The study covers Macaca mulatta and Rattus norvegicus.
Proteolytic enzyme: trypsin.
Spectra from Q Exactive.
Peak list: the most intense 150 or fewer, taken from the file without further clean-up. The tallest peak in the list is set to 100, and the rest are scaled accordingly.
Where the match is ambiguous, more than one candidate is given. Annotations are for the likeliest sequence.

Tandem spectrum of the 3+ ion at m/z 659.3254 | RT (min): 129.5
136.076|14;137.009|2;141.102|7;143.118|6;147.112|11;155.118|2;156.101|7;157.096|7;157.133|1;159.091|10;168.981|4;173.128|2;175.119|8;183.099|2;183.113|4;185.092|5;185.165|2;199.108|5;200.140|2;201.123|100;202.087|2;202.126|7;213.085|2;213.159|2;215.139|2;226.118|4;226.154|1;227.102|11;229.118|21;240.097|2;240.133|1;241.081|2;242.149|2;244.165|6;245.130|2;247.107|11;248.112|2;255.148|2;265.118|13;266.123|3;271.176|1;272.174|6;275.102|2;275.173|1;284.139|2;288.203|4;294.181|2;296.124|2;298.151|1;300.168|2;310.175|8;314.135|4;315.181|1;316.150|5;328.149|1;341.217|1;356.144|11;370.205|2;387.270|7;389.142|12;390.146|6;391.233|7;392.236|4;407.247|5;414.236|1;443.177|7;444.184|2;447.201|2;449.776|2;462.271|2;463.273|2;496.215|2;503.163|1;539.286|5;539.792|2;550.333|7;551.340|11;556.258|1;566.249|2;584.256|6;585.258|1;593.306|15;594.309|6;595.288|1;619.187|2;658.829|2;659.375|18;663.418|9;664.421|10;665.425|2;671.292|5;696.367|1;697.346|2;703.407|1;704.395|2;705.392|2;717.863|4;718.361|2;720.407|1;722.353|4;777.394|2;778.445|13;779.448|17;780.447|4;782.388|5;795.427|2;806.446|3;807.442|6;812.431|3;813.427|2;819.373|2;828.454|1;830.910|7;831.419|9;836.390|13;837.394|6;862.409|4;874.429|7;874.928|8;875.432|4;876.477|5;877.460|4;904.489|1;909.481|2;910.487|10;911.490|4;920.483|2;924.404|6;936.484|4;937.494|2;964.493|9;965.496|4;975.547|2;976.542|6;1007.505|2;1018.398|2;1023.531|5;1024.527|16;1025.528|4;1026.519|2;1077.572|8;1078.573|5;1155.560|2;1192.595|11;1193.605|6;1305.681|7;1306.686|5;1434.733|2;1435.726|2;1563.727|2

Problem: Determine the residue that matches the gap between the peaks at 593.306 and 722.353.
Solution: Spacing 129.047 -> glutamate (E), residue mass 129.043.

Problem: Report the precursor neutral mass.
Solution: Computed: 1974.954 Da. Method: (m/z − 1.00728) × 3.

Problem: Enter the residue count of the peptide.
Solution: It contains 16 residues.

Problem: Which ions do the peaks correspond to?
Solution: [(147.112, "y1"), (310.175, "y2"), (593.306, "y4"), (722.353, "y5"), (836.390, "y6"), (964.493, "y7"), (1077.572, "y8"), (539.286, "y8++"), (1192.595, "y9"), (1305.681, "y10"), (1434.733, "y11"), (717.863, "y11++"), (782.388, "y12++"), (830.910, "y13++"), (874.429, "y14++"), (229.118, "b2"), (316.150, "b3"), (671.292, "b6"), (819.373, "y6-NH3"), (201.123, "a2"), (157.096, "int SP-CO"), (185.092, "int SP"), (199.108, "int PE-CO"), (227.102, "int PE"), (284.139, "int PW"), (296.124, "int SPE-H2O"), (314.135, "int SPE"), (356.144, "int PEE"), (443.177, "int SPEE"), (447.201, "int PWY"), (584.256, "int PEEID"), (136.076, "imm. Y"), (159.091, "imm. W"), (202.126, "a2 iso1"), (444.184, "int SPEE iso1"), (539.792, "y8++ iso1"), (585.258, "int PEEID iso1"), (594.309, "y4 iso1"), (718.361, "y11++ iso1"), (831.419, "y13++ iso1"), (837.394, "y6 iso1"), (874.928, "y14++ iso1"), (875.432, "y14++ iso2"), (965.496, "y7 iso1"), (1078.573, "y8 iso1"), (1193.605, "y9 iso1"), (1306.686, "y10 iso1"), (1435.726, "y11 iso1")]

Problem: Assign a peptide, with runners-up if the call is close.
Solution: DISPEEIDLKNEPWYK - 0.99
Probably mixed in: GLWKPETPQESSGLAPFK/3 at m/z 658.01, with y2 294.181, y3 391.233, y4 462.271, b7 812.431, b8 909.481